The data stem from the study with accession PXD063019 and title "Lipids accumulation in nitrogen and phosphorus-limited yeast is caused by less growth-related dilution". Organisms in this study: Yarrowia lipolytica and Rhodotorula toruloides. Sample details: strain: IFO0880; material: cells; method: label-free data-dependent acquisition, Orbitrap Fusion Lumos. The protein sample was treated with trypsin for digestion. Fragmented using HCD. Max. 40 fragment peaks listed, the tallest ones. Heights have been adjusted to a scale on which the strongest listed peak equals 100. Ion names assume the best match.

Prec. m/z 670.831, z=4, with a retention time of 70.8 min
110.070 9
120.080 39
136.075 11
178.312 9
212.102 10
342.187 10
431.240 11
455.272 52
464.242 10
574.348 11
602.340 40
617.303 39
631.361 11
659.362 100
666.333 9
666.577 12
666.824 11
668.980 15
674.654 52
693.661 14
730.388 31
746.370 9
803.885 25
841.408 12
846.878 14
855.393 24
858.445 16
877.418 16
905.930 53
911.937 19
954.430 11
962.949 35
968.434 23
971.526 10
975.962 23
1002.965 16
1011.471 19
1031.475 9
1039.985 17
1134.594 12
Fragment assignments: y3 +HFK (431.240), y5 +GE (617.303), y6 +L (730.388), y7 +Q (858.445), y8 +L (971.526), y9 +Y (1134.594), y12^2 +GHY (746.370), y13^2 +D (803.885), y14^2 +F (877.418), y15^2 +G (905.930), y16^2 +N (962.949), y17^2 +P (1011.471), y17^3 (674.654), y18^2 +G (1039.985), y18^3 (693.661), b3 +RQG (342.187), b4 +L (455.272), b5 +F (602.340), b6 +G (659.362), b9^2 +PNG (464.242), b15^2 (855.393), b16^2 +L (911.937), b17^2 +Q (975.962), y16-NH3^2 (954.430), y17-NH3^2 (1002.965), y18-NH3^2 (1031.475), b15-NH3^2 (846.878), a5 (574.348), parent-H2O^4 (666.333), parent-NH3^4 (666.577), internal PN (212.102), Imm-H (110.070), Imm-F (120.080), Imm-Y (136.075), parent-NH3^4 isotope (666.824)
Likeliest peptide: RQGLFGPNGFDGHYYLQLGEHFK
Assignment confidence: 0.99
Lower-ranked matches: none in contention
Calculated mass: 2679.2983 Da | Bond coverage: 15 of 22 | Order not shown by the fragments: R1-G3, G12-Y14, G19-E20, H21-K23